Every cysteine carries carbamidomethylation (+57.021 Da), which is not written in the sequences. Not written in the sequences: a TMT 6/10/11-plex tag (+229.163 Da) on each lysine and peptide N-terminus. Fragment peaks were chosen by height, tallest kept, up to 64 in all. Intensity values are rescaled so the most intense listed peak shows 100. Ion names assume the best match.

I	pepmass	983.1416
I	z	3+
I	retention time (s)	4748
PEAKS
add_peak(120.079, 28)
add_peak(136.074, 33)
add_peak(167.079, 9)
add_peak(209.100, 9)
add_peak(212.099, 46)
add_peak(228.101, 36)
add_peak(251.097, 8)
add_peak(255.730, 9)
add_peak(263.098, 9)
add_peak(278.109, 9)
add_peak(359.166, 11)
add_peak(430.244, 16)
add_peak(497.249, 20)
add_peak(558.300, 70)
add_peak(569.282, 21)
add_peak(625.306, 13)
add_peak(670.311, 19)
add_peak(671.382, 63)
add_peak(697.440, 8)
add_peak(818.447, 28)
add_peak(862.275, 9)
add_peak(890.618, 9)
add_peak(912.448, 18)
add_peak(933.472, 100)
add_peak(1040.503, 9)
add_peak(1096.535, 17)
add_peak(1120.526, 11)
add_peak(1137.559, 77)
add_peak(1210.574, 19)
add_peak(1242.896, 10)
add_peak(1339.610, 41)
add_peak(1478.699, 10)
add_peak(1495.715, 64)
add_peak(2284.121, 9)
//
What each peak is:
933.472 b6
1137.559 y11
558.300 b3
1495.715 y14
671.382 b4
212.099 int PN
1339.610 b9
136.074 immonium Y
818.447 b5
120.079 immonium F
569.282 y11++
497.249 y5
1210.574 b8
912.448 y9
1096.535 b7
430.244 b2
625.306 y6
359.166 int PNF
1120.526 y11-NH3
1478.699 y14-NH3
278.109 int YN
209.100 int HA
263.098 int FD
1040.503 y10
Best candidate: EAQIFDYNEIPNFPQSTVQGHAGR (prob. 99%)
Mods: only the fixed ones
Chemical formula: C128[13C]4H196N35[15N]O41
Precursor error: -14.7 ppm
Cleavages seen: 14 of 23
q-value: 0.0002
Order taken from the database: E1-A2, P11-F13, S16-V18, G20-R24

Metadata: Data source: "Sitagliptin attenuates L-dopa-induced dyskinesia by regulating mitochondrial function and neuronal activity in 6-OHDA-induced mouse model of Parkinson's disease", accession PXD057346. Taxonomy: Mus musculus. Experimental condition: run type: fraction series; material: striatum; mixed conditions: vehicle + L-dopa and sitagliptin + L-dopa; fraction: fraction 07. Enzyme used for proteolysis: trypsin. Instrument: Orbitrap Exploris 240; fragmentation: HCD.